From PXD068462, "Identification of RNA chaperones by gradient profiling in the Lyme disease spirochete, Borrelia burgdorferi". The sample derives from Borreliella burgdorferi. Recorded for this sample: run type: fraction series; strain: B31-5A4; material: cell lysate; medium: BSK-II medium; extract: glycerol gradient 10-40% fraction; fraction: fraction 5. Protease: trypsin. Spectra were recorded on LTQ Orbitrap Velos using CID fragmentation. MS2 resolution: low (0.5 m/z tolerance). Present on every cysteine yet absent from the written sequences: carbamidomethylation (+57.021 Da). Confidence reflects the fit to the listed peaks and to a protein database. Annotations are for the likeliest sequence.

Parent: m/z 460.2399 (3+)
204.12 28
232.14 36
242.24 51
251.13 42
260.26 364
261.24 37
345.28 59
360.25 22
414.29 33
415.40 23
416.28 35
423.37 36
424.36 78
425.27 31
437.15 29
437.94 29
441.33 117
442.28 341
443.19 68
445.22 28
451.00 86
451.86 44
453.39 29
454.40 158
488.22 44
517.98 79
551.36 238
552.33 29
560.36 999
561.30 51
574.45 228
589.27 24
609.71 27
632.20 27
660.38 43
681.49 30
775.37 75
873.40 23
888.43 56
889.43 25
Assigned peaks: y2 = 260.26; y9++ = 517.98; y10++ = 574.45; b2 = 232.14; b3 = 345.28; b6 = 632.20; b8 = 873.40; b10++ = 560.36; y2-H2O = 242.24; y4-H2O = 488.22; b4-H2O = 442.28; b10-H2O++ = 551.36; a2 = 204.12; p-H2O+++ = 454.40; b4-H2O M+1 = 443.19
ID: CAIDATKLMDIK
Match confidence: high
Alternatives: none in contention
Chemical formula: C58H103N15O19S2
Theoretical neutral mass: 1377.6996 Da
Mass error: -1.3 ppm
Explained intensity: 72%
Backbone bonds with an ion: 5 of 11
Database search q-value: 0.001
Source protein: Pyruvate kinase (pyk, O51323)
Position in protein: 356-367
Protein's organism: Borreliella burgdorferi
Measured neutral mass: 1377.698 Da